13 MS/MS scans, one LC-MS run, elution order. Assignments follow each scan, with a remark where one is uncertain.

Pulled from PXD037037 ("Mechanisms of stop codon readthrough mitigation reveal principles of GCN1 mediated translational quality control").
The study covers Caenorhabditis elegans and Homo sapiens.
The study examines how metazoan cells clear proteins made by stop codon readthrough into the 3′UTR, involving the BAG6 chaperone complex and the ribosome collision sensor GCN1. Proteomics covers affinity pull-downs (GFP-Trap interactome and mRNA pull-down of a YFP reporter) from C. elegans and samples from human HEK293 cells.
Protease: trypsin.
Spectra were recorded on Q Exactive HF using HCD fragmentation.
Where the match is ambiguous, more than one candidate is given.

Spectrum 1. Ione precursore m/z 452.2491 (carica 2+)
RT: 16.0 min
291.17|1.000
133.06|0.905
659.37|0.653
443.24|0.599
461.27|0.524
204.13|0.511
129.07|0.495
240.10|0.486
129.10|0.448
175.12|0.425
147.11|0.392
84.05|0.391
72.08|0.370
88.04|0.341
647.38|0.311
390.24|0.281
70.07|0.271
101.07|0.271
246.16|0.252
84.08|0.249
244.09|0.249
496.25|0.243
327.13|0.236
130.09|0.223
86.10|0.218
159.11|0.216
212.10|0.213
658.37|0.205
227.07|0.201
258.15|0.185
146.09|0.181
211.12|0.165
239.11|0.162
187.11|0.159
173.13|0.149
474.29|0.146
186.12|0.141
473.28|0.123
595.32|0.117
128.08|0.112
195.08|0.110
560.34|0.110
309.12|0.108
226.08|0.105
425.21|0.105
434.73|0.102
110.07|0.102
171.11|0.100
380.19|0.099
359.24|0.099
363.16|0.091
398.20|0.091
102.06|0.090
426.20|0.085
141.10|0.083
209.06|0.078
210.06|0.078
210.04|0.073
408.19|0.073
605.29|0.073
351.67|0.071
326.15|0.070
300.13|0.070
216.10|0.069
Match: QQSVAVSGK (high, 99%)
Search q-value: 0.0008; From protein: Transthyretin-like family protein (ttr-51, O62289); Measured neutral mass: 902.484 Da
Ions assigned:
  147.11 y1
  204.13 y2
  291.17 y3
  390.24 y4
  461.27 y5
  560.34 y6
  647.38 y7
  129.10 y1-18
  130.09 y1-17
  186.12 y2-18
  187.11 y2-17
  239.11 b2-18
  240.10 b2-17
  326.15 b3-18
  327.13 b3-17
  425.21 b4-18
  426.20 b4-17
  496.25 b5-18
  595.32 b6-18
  101.07 a1
  443.24 precursor-18^2+
  171.11 int(VA)
  216.10 int(QS)
  258.15 int(SVA)
  72.08 Imm-V
  84.05 Imm-Q-17
  84.08 Imm-K-17

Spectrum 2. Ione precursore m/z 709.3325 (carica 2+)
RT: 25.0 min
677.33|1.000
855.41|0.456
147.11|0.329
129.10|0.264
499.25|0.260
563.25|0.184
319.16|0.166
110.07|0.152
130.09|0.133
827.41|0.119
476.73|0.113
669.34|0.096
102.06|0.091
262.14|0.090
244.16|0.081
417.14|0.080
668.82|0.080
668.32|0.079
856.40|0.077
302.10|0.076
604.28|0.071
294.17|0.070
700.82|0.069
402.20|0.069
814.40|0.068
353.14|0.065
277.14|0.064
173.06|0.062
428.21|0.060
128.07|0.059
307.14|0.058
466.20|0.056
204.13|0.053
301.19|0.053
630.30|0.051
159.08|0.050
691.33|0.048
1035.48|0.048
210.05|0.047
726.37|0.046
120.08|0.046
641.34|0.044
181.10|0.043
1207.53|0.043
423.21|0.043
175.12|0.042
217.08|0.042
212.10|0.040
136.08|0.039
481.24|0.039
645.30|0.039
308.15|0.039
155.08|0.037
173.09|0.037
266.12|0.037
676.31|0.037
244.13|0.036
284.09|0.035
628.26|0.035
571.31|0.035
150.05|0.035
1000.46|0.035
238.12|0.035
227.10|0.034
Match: HREFVGEPM(ox)GDK (high, 99%)
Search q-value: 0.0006; From protein: Barrier-to-autointegration factor 1 (baf-1, Q03565); Measured neutral mass: 1416.650 Da
Ions assigned:
  147.11 y1
  262.14 y2
  319.16 y3
  466.20 y4
  563.25 y5
  294.17 b2
  423.21 b3
  669.34 b5
  726.37 b6
  855.41 b7
  428.21 b7^2+
  476.73 b8^2+
  129.10 y1-18
  130.09 y1-17
  244.13 y2-18
  402.20 y4-64
  499.25 y5-64
  277.14 b2-17
  827.41 a7
  677.33 precursor-64^2+
  700.82 precursor-17^2+
  102.06 Imm-E
  110.07 Imm-H
  120.08 Imm-F

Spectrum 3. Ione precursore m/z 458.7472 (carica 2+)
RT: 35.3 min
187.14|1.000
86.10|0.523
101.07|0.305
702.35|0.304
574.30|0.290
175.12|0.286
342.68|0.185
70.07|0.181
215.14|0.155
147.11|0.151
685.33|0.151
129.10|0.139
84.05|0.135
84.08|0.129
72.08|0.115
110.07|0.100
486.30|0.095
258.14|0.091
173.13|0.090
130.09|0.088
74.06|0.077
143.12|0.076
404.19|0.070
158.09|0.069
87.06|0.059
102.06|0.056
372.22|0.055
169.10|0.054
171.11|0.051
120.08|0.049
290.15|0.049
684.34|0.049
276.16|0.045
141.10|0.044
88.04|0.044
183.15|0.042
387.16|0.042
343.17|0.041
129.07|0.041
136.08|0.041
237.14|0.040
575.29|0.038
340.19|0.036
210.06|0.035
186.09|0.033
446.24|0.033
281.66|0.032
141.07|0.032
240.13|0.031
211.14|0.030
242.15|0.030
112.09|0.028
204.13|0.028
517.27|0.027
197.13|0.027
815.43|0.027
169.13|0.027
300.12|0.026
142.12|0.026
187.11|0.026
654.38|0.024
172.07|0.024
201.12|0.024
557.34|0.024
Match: TLQGLNDR (high, 99%)
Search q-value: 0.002; From protein: Intermediate filament protein ifb-1 (ifb-1, Q19289); Measured neutral mass: 915.480 Da
Ions assigned:
  175.12 y1
  290.15 y2
  404.19 y3
  517.27 y4
  574.30 y5
  702.35 y6
  815.43 y7
  215.14 b2
  158.09 y1-17
  387.16 y3-17
  684.34 y6-18
  685.33 y6-17
  342.68 y6-18^2+
  197.13 b2-18
  74.06 a1
  187.14 a2
  143.12 int(GL-28)
  171.11 int(GL)
  186.09 int(QG)
  242.15 int(LQ)
  84.05 Imm-Q-17
  86.10 Imm-L/I
  87.06 Imm-N
  88.04 Imm-D
  101.07 Imm-Q
  112.09 Imm-R-17

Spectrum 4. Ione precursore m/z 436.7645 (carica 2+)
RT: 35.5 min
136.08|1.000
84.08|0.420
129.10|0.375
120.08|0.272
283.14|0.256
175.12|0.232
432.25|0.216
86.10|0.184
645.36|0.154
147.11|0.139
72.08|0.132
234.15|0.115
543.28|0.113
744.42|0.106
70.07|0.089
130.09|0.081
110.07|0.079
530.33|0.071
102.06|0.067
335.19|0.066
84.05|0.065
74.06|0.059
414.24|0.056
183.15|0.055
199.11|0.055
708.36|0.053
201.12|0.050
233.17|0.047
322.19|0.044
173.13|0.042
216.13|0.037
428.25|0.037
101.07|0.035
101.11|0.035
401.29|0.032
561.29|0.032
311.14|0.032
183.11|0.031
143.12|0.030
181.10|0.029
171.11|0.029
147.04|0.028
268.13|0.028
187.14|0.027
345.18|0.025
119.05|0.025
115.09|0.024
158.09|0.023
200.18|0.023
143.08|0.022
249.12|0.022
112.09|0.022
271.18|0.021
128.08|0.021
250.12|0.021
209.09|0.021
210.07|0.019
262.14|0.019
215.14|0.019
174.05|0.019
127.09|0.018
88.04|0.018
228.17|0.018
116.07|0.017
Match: KVDELIR (high, 98%)
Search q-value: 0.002; From protein: Mitotic chromosome and X-chromosome-associated protein mix-1 (mix-1, Q09591); Measured neutral mass: 871.514 Da
Ions assigned:
  175.12 y1
  401.29 y3
  530.33 y4
  645.36 y5
  744.42 y6
  228.17 b2
  158.09 y1-17
  271.18 y2-17
  101.11 a1
  200.18 a2
  428.25 precursor-17^2+
  72.08 Imm-V
  84.05 Imm-E-18
  84.08 Imm-K-17
  86.10 Imm-L/I
  88.04 Imm-D
  102.06 Imm-E
  112.09 Imm-R-17

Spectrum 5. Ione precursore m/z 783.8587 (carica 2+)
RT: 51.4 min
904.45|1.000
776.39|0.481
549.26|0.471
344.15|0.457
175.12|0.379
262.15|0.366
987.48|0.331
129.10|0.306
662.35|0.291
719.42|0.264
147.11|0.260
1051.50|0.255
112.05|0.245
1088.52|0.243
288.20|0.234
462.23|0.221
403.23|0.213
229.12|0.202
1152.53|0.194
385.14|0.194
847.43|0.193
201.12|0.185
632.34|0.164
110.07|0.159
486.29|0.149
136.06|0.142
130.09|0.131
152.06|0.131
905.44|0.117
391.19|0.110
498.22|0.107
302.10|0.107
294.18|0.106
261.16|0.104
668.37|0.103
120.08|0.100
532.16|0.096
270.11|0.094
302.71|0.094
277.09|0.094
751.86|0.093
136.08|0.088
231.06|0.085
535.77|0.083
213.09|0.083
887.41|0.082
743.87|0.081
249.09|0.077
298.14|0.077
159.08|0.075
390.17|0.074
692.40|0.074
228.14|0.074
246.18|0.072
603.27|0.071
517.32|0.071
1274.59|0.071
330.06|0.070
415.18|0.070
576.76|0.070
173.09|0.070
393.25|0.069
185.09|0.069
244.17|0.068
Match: IDDATM(ox)GANLSAESR (high, 99%)
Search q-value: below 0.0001; From protein: Sema domain-containing protein (plx-1, U4PRY7); Measured neutral mass: 1565.703 Da
Ions assigned:
  175.12 y1
  262.15 y2
  462.23 y4
  549.26 y5
  662.35 y6
  776.39 y7
  847.43 y8
  904.45 y9
  1051.50 y10
  1152.53 y11
  576.76 y11^2+
  229.12 b2
  344.15 b3
  415.18 b4
  887.41 y9-17
  987.48 y10-64
  1274.59 y13-64
  498.22 b5-18
  201.12 a2
  751.86 precursor-64^2+
  159.08 int(SA)
  173.09 int(AT)
  228.14 int(NL)
  231.06 int(DD)
  249.09 int(TM(ox))
  302.10 int(DDA)

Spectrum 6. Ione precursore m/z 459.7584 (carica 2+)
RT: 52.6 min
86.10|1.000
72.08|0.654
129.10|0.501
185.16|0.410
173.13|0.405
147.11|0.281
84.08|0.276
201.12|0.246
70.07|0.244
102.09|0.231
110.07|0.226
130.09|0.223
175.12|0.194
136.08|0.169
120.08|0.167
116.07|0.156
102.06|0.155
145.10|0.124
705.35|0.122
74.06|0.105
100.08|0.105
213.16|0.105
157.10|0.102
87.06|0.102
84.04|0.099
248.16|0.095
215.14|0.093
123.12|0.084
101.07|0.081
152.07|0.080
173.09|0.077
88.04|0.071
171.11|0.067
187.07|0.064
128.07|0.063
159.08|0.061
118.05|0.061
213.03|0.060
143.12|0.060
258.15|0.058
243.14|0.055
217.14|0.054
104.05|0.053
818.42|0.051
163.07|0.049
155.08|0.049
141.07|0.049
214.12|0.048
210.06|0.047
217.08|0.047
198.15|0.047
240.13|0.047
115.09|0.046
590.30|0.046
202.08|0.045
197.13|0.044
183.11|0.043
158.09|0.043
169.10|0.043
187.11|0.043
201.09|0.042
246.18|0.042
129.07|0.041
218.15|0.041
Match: GVTAAMAVAK (fairly high, 90%)
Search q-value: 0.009; From protein: TPM domain-containing protein (CELE_F15B9.10, A5Z2T9); Measured neutral mass: 917.502 Da
Ions assigned:
  147.11 y1
  218.15 y2
  157.10 b2
  258.15 b3
  130.09 y1-17
  201.12 y2-17
  240.13 b3-18
  129.10 a2
  72.08 Imm-V
  74.06 Imm-T
  84.08 Imm-K-17
  104.05 Imm-M

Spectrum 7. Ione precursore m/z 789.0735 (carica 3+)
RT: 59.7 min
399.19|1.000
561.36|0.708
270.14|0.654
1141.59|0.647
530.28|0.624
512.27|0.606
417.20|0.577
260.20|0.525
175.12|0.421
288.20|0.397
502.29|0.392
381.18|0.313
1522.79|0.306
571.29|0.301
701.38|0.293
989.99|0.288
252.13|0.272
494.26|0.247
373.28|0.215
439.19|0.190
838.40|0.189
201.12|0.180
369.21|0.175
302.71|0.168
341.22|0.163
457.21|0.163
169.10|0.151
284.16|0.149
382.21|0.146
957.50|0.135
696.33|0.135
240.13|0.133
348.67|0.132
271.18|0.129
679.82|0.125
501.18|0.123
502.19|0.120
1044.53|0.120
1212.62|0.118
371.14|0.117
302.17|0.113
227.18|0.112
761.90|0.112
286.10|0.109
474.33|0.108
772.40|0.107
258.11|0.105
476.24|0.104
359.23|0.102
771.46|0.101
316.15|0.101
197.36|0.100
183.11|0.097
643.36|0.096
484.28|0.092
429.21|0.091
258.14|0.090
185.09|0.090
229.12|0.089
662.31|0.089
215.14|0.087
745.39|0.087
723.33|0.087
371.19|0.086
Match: LSSVPSGGSAPAAAAPSGGAAPKAEEK (fairly high, 90%)
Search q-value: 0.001; From protein: Large ribosomal subunit protein P2 (rplp-2.1, O01504); Measured neutral mass: 2364.199 Da
Ions assigned:
  476.24 y4
  701.38 y6
  957.50 y10
  1044.53 y11
  1141.59 y12
  571.29 y12^2+
  1212.62 y13
  1522.79 y17
  761.90 y17^2+
  989.99 y23^2+
  201.12 b2
  484.28 b5
  258.14 y2-18
  183.11 b2-18
  270.14 b3-18
  369.21 b4-18
  240.13 int(APA)
  284.16 int(SVP)
  371.19 int(SSVP)
  382.21 int(PAAAA)
  457.21 int(PSGGSA)

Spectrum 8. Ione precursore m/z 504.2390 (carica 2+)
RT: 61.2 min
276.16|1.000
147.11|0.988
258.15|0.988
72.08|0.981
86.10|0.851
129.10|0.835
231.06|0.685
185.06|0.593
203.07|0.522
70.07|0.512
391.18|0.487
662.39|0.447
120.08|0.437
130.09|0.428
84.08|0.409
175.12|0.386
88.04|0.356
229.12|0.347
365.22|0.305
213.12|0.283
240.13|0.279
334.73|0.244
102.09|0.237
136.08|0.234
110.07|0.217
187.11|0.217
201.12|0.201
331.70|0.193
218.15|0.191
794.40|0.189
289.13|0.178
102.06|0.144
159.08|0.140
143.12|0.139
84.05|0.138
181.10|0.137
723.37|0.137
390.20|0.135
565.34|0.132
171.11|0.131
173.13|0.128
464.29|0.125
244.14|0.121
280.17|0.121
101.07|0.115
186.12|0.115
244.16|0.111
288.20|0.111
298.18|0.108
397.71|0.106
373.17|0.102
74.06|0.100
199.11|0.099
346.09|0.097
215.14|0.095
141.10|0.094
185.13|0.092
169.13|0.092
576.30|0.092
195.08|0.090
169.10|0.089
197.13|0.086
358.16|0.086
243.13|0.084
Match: DDDPTVFAK (high, 99%)
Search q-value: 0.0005; From protein: Neuropeptide-like peptide 36 (C24A3.2, Q18124); Measured neutral mass: 1006.463 Da
Ions assigned:
  147.11 y1
  218.15 y2
  365.22 y3
  464.29 y4
  565.34 y5
  662.39 y6
  331.70 y6^2+
  231.06 b2
  346.09 b3
  129.10 y1-18
  130.09 y1-17
  201.12 y2-17
  88.04 a1
  203.07 a2
  280.17 int(PTV-18)
  298.18 int(PTV)
  70.07 Imm-P
  72.08 Imm-V
  74.06 Imm-T
  84.08 Imm-K-17
  120.08 Imm-F

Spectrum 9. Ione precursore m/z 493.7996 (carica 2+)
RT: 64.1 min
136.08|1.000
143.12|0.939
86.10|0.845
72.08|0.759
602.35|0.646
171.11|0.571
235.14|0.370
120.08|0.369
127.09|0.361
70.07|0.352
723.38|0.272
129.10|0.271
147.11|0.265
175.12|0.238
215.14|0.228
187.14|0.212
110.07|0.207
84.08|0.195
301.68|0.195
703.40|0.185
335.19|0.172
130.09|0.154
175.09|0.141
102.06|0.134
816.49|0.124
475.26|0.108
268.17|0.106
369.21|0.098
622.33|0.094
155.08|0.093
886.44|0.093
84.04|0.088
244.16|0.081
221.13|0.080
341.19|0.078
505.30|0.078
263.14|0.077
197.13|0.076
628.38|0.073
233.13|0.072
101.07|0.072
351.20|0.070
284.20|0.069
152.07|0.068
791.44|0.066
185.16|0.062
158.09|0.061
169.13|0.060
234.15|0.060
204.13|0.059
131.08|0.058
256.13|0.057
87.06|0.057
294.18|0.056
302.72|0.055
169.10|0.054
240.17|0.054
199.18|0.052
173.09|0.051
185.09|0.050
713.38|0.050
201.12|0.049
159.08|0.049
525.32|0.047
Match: AVLTPGITSK (high, 99%)
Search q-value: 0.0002; From protein: Phospholipase (pld-1, G5EDU3); Measured neutral mass: 985.585 Da
Ions assigned:
  147.11 y1
  234.15 y2
  335.19 y3
  505.30 y5
  602.35 y6
  301.68 y6^2+
  703.40 y7
  171.11 b2
  284.20 b3
  129.10 y1-18
  130.09 y1-17
  143.12 a2
  127.09 int(PG-28)
  155.08 int(PG)
  187.14 int(LT-28)
  197.13 int(LT-18)
  215.14 int(LT)
  256.13 int(TPG)
  268.17 int(PGI)
  369.21 int(LTPG)
  70.07 Imm-P
  72.08 Imm-V
  84.08 Imm-K-17
  86.10 Imm-L/I

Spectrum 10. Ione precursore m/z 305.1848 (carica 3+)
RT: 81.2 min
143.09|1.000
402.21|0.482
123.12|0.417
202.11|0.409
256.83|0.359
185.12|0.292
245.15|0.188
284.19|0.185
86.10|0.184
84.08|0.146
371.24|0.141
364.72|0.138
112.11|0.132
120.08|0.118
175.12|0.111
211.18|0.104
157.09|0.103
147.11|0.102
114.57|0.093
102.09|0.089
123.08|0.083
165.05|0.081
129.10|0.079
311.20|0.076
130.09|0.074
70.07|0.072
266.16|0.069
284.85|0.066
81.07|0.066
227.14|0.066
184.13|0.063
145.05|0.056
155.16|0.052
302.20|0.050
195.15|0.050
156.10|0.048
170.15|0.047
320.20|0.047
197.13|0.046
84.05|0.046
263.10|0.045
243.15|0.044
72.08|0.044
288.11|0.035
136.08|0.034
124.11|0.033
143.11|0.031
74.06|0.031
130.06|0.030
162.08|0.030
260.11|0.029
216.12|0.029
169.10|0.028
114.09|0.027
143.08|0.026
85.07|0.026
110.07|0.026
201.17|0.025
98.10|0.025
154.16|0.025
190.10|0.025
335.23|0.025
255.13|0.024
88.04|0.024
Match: KNFHLVR (very low, 30%); none of these (medium, 70%)
Measured neutral mass: 912.533 Da
Ions assigned:
  175.12 y1
  243.15 b2
  255.13 b4-18^2+
  72.08 Imm-V
  84.08 Imm-K-17
  86.10 Imm-L/I
  110.07 Imm-H
  120.08 Imm-F

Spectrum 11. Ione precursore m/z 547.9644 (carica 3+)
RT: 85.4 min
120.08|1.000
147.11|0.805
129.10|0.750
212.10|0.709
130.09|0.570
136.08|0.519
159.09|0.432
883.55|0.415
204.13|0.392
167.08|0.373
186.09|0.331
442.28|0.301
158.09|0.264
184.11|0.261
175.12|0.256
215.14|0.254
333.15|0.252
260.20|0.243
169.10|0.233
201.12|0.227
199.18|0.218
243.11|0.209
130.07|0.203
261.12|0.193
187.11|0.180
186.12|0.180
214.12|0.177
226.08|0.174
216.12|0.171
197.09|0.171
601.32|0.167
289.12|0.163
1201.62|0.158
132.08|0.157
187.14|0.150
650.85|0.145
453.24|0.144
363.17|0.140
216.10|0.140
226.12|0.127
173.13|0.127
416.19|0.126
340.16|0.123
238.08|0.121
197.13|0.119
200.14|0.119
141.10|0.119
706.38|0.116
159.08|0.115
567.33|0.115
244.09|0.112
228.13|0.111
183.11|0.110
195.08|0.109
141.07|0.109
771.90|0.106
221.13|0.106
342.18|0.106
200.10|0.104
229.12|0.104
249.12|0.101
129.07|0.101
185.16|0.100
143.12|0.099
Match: VNQVEINRDQWLK (high, 99%)
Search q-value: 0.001; From protein: Pre-mRNA-processing factor 6 (prp-6, Q9GRZ2); Measured neutral mass: 1640.871 Da
Ions assigned:
  147.11 y1
  260.20 y2
  601.32 y9^2+
  650.85 y10^2+
  771.90 y12^2+
  214.12 b2
  342.18 b3
  129.10 y1-18
  130.09 y1-17
  706.38 y11-17^2+
  197.09 b2-17
  186.12 a2
  159.09 Imm-W

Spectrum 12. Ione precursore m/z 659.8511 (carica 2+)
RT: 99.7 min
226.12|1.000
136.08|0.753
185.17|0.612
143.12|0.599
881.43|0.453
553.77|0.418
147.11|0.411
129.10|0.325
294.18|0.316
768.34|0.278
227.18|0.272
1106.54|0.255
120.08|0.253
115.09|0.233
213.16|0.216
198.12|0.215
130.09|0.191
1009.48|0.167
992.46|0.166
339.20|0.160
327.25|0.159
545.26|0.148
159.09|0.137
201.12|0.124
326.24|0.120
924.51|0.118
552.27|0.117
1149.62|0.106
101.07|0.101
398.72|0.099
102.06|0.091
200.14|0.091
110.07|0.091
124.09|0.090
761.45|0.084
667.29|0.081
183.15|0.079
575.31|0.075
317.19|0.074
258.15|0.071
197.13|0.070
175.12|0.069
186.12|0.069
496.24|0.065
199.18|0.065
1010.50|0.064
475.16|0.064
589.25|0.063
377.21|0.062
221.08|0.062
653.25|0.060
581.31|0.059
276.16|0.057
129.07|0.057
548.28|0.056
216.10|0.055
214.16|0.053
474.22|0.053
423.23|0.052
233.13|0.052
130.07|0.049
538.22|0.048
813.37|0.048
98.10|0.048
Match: IVPQITDEEFK (high, 99%)
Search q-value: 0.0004; From protein: SKA complex subunit 1 (ska-1, Q9XWS0); Measured neutral mass: 1317.688 Da
Ions assigned:
  147.11 y1
  294.18 y2
  423.23 y3
  552.27 y4
  667.29 y5
  768.34 y6
  881.43 y7
  1009.48 y8
  1106.54 y9
  553.77 y9^2+
  213.16 b2
  129.10 y1-18
  130.09 y1-17
  992.46 y8-17
  496.24 y8-18^2+
  545.26 y9-17^2+
  185.17 a2
  339.20 int(PQI)
  101.07 Imm-Q
  102.06 Imm-E
  120.08 Imm-F

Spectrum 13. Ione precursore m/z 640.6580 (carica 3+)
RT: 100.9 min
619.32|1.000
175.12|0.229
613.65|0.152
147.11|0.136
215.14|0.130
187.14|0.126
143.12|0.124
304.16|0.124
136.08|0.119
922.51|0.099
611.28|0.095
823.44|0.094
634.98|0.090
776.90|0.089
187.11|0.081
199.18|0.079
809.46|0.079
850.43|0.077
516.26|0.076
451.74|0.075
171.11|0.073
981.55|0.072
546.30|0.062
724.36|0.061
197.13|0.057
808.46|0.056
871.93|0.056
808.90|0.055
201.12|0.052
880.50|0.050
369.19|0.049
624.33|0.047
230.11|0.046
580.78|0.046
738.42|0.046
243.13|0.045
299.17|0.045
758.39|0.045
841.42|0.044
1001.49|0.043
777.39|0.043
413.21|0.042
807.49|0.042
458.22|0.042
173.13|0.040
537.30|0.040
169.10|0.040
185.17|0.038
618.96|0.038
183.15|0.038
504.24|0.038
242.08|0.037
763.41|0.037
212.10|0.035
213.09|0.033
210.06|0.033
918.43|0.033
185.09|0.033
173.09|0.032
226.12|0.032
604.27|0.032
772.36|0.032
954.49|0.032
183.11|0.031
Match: RM(ox)TLLEEELERAEER (high, 99%)
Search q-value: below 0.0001; From protein: Tropomyosin isoforms a/b/d/f (lev-11, Q22866); Measured neutral mass: 1918.952 Da
Ions assigned:
  175.12 y1
  304.16 y2
  504.24 y4
  451.74 y7^2+
  516.26 y8^2+
  580.78 y9^2+
  758.39 y12^2+
  808.90 b13^2+
  772.36 y6-17
  954.49 b8-64
  619.32 precursor-64^3+
  634.98 precursor-17^3+